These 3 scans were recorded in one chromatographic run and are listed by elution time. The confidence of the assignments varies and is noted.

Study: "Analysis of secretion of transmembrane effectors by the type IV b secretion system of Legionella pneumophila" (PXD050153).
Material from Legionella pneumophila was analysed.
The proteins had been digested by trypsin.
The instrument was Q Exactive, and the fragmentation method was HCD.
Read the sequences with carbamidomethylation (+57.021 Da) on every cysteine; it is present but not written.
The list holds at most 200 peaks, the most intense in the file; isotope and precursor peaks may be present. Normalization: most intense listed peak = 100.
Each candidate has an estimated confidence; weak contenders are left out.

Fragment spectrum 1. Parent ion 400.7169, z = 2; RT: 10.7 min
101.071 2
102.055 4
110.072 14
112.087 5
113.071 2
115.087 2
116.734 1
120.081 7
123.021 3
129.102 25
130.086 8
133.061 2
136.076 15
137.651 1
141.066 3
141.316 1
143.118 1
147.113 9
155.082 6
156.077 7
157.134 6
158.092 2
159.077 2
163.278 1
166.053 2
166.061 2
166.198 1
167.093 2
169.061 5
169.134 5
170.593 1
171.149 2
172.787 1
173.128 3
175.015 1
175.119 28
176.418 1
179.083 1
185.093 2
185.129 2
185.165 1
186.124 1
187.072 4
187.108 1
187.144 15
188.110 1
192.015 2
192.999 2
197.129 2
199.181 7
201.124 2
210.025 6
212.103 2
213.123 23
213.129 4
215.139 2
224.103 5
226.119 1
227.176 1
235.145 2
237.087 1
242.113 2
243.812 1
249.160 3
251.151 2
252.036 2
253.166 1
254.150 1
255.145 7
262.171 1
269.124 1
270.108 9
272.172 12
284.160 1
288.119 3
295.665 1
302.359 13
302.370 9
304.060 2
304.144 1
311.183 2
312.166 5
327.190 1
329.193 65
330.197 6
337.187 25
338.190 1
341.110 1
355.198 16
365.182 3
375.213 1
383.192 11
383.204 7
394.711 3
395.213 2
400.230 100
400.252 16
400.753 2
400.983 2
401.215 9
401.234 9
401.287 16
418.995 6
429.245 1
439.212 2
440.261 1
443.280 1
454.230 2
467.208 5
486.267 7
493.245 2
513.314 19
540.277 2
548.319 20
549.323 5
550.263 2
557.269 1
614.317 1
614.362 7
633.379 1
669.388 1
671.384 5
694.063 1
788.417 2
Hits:
- EGTLAGPR, probability 95%
Interpreted peaks: {"329.193": "y3", "175.119": "y1", "513.314": "y5", "272.172": "y2", "383.192": "b4-H2O", "270.108": "b3-H2O", "255.145": "y2-NH3", "614.362": "y6", "383.204": "y4-NH3", "330.197": "y3 iso1", "169.061": "b2-H2O", "312.166": "y3-NH3", "671.384": "y7", "112.087": "imm R-NH3", "102.055": "a1", "187.072": "b2", "288.119": "b3", "159.077": "a2", "311.183": "y3-H2O", "158.092": "y1-NH3", "454.230": "b5-H2O", "327.190": "y7-H2O 2+", "226.119": "AGP internal"}

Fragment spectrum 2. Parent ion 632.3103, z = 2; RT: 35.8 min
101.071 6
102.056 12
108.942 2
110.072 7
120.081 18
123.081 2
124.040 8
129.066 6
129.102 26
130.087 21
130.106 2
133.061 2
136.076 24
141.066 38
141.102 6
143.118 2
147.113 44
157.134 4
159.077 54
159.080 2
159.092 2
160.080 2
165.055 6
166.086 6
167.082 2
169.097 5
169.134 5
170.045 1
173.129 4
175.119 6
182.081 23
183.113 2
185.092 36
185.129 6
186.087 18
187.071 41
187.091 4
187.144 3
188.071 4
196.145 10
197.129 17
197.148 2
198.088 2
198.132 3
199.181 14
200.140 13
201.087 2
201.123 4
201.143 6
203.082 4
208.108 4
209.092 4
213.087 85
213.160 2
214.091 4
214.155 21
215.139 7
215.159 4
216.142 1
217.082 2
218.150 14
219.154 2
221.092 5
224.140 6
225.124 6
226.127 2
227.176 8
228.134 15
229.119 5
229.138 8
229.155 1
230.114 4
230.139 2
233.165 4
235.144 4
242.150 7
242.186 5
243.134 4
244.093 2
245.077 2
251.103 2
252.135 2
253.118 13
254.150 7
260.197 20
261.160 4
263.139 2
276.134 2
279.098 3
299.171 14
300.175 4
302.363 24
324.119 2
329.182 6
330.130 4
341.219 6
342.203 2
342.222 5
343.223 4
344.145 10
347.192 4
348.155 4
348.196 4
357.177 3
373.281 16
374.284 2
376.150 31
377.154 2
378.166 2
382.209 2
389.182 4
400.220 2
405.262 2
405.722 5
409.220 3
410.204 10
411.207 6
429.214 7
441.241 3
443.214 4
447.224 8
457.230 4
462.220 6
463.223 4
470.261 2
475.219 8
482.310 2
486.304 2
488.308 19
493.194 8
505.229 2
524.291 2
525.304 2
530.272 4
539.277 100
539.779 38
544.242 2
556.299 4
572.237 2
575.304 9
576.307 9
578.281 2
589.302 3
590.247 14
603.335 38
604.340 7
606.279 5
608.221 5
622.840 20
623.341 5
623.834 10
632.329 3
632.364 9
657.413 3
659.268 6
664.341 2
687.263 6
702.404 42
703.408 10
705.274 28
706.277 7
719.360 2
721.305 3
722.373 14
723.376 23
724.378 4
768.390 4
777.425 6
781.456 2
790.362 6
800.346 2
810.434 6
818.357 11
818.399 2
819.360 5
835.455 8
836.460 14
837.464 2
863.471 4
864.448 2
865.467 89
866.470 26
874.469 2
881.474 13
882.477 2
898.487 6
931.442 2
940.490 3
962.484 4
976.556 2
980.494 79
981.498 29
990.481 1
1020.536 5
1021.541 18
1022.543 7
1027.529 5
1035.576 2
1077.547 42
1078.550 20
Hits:
- GEPDYVDDILK, probability 99%
Interpreted peaks: {"539.277": "y9 2+", "865.467": "y7", "213.087": "PD internal", "980.494": "y8", "159.077": "a2", "147.113": "y1", "1077.547": "y9", "702.404": "y6", "187.071": "b2", "603.335": "y5", "539.779": "y9 2+ iso1", "185.092": "PD-CO internal", "376.150": "PDY internal", "981.498": "y8 iso1", "705.274": "PDYVDD internal", "866.470": "y7 iso1", "129.102": "y1-H2O", "136.076": "imm Y", "130.087": "y1-NH3", "1078.550": "y9 iso1", "260.197": "y2", "488.308": "y4", "373.281": "y3", "590.247": "PDYVD internal", "199.181": "IL-CO internal", "102.056": "imm E", "703.408": "y6 iso1", "344.145": "DDI internal", "475.219": "PDYV internal", "227.176": "IL internal", "493.194": "DYVD internal", "706.277": "PDYVDD internal iso1", "604.340": "y5 iso1", "242.186": "y2-H2O", "229.119": "DI internal", "235.144": "YV-CO internal", "201.123": "DI-CO internal", "214.091": "PD internal iso1", "443.214": "VDDI internal", "530.272": "y9-H2O 2+", "962.484": "y8-H2O", "457.230": "DDIL internal", "330.130": "VDD internal", "279.098": "DY internal", "374.284": "y3 iso1", "342.203": "DIL internal", "377.154": "PDY internal iso1", "378.166": "DYV internal", "160.080": "a2 iso1", "263.139": "YV internal", "251.103": "DY-CO internal", "130.106": "y1-H2O iso1"}

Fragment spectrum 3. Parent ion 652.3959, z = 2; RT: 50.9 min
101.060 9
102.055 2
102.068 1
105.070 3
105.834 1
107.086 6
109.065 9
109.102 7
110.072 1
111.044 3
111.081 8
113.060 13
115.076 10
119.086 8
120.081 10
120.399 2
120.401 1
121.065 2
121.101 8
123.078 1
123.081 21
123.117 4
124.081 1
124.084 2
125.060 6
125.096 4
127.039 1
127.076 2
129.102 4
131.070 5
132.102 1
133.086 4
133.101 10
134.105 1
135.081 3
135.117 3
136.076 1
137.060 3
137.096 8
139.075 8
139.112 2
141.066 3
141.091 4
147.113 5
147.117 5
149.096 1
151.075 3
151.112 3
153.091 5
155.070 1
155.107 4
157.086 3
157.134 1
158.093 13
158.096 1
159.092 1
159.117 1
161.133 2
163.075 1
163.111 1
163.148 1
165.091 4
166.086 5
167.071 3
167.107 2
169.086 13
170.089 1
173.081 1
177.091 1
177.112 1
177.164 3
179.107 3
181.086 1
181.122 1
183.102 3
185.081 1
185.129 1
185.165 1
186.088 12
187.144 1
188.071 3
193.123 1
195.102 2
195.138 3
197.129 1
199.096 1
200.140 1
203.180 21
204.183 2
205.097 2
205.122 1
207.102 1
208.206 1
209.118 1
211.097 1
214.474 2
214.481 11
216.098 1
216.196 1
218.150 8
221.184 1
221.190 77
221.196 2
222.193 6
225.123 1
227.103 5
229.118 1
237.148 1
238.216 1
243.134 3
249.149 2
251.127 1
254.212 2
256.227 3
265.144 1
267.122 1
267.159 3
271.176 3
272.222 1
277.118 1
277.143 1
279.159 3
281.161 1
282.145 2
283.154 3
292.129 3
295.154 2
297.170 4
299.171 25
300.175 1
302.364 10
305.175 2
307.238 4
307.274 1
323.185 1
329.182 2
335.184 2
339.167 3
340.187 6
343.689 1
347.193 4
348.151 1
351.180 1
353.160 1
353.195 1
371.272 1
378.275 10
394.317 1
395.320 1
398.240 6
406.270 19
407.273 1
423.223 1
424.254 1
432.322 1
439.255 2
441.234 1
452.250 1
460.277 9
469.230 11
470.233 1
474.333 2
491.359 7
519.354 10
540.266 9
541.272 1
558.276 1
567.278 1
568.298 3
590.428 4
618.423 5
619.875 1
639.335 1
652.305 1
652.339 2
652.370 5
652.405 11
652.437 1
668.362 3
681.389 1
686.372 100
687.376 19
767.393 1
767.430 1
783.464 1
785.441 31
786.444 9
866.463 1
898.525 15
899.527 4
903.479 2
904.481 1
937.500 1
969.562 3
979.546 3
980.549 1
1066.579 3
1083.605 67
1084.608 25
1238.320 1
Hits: no reliable match